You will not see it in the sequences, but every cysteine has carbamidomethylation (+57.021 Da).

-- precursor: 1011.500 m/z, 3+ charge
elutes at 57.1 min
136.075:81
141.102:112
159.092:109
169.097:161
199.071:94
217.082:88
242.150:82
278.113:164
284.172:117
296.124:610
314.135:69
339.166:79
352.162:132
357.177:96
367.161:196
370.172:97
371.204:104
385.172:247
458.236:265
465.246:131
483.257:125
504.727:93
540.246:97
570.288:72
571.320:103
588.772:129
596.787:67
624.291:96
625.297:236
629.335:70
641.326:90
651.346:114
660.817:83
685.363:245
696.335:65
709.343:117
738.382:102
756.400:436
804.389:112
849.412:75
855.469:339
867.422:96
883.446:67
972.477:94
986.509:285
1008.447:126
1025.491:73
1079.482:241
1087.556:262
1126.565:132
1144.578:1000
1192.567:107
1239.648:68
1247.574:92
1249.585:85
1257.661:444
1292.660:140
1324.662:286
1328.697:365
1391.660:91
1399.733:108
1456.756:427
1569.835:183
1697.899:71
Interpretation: ESPAPGGGTISAYM(+15.99)GALGAALGTMVANLSSHK
Certainty: 0.99
Next best: none found
Intensity explained: 73%; Backbone bonds with an ion: 21 of 31; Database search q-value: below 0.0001; Measured neutral mass: 3031.478 Da; Order taken from the database: E1-S2, P5-I10, S11-A12, Y13-M14, G15-A16, H31-K32
Peak annotations: y2 (284.17), y3 (371.20), y4 (458.24), y5 (571.32), y6 (685.36), y7 (756.40), y8 (855.47), y9 (986.51), y10 (1087.56), y11 (1144.58), y12 (1257.66), y12^2 (629.34), y13 (1328.70), y14 (1399.73), y15 (1456.76), y16 (1569.84), y18 (1697.90), y28^2 (1324.66), b2 (217.08), b3 (314.14), b4 (385.17), b10 (867.42), b12 (1025.49), y7-18 (738.38), y11-18 (1126.57), y12-18 (1239.65), y28-64^2 (1292.66), b2-18 (199.07), b3-18 (296.12), b4-18 (367.16), b10-18 (849.41), a4 (357.18), internal PA-28 (141.10), internal PA (169.10), internal GAL (242.15), internal PGGGT (370.17), internal PGGGTI (483.26), immonium Y (136.08)

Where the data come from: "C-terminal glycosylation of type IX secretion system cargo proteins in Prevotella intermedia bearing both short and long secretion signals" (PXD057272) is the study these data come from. The sample was prepared from Prevotella intermedia ATCC 25611 = DSM 20706. Sample conditions: strain: ATCC 25611; medium: brain-heart infusion and tryptic soy broth with hemin, vitamin K and cysteine; time: 24 h growth. Protease: trypsin. MS instrument: Orbitrap Fusion Lumos.